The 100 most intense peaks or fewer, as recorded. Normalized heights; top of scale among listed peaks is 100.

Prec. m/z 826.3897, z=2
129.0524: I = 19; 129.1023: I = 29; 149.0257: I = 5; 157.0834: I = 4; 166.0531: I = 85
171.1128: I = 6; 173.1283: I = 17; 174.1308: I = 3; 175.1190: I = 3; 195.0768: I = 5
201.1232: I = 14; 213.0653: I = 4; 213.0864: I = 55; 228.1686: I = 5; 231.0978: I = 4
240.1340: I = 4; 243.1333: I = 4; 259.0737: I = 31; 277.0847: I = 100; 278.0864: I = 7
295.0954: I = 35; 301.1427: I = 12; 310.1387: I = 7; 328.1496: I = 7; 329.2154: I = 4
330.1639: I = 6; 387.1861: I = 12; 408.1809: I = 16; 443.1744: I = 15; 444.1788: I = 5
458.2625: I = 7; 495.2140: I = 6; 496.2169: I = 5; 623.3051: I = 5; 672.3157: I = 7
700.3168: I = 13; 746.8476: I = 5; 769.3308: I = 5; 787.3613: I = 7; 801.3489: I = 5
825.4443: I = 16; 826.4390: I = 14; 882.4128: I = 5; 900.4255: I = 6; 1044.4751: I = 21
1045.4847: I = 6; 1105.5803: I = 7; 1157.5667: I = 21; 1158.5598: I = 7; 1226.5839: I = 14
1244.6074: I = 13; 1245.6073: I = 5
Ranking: {"VKTEPTEDSGISLEM(+15.99)": 0.99}
Modifications: oxidation on M15 | Chemical formula: C68H114N16O29S | Calculated monoisotopic mass: 1650.7658 Da | Intensity explained: 62% | Cleavages seen: 9 of 14 | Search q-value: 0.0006 | Organism: Homo sapiens | Neutral mass: 1650.765 Da | Specificity: one end was not made by the enzyme | Residues the ladder does not order: V1-K2, P5-D8, S9-G10
Peaks accounted for: 166.0531 (y1+) | 295.0954 (y2+) | 408.1809 (y3+) | 495.2140 (y4+) | 228.1686 (b2+) | 329.2154 (b3+) | 458.2625 (b4+) | 900.4255 (b8+) | 1044.4751 (b10+) | 1157.5667 (b11+) | 1244.6074 (b12+) | 231.0978 (y2-CH4SO+) | 277.0847 (y2-H2O+) | 882.4128 (b8-H2O+) | 1226.5839 (b12-H2O+) | 171.1128 (GI internal) | 173.1283 (IS-CO internal) | 201.1232 (IS internal) | 243.1333 (LE internal) | 310.1387 (TEP-H2O internal) | 328.1496 (TEP internal) | 330.1639 (SLE internal) | 443.1744 (PTED internal) | 174.1308 (IS-CO internal 13C) | 278.0864 (y2-H2O+ 13C) | 444.1788 (PTED internal 13C) | 1045.4847 (b10+ 13C) | 1158.5598 (b11+ 13C) | 1245.6073 (b12+ 13C)

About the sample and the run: Sample: Homo sapiens. Sample conditions: material: nuclear extract of leukemia cells; extract: BRD4 immunopurification, on-bead digest. Digestion: trypsin. Data were collected with HCD fragmentation on Q Exactive.